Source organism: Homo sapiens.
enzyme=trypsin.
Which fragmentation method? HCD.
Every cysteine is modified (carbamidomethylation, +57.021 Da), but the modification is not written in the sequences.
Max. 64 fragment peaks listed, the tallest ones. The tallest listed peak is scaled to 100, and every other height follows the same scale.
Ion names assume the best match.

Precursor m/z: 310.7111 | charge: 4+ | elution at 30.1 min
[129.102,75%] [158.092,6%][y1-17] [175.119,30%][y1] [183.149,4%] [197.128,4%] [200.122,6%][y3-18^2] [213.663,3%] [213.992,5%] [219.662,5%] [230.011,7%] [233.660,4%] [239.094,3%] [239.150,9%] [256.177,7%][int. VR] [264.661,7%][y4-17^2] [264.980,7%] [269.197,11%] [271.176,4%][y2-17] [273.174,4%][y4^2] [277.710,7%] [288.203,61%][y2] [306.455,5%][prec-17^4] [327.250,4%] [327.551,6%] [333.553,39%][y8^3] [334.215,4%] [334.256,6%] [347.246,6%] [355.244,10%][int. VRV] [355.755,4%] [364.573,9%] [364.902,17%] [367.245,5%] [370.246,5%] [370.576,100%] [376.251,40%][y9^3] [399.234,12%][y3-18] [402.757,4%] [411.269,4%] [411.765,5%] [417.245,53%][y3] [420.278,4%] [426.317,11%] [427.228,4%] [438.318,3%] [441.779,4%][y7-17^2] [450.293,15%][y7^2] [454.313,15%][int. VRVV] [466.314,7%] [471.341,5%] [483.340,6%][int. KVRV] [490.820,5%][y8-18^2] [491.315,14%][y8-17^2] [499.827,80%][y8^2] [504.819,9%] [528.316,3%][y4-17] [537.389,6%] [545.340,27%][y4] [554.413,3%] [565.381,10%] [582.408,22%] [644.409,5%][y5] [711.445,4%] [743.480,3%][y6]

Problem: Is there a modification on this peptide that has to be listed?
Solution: The answer is no.

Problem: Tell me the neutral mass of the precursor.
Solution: 1238.815 Da; that is (m/z − 1.00728) times 4.

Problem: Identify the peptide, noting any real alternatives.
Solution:
1) LKVRVVKELR | 0.99

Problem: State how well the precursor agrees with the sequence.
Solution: Error in ppm: -2.7 (calculated m/z 310.7119).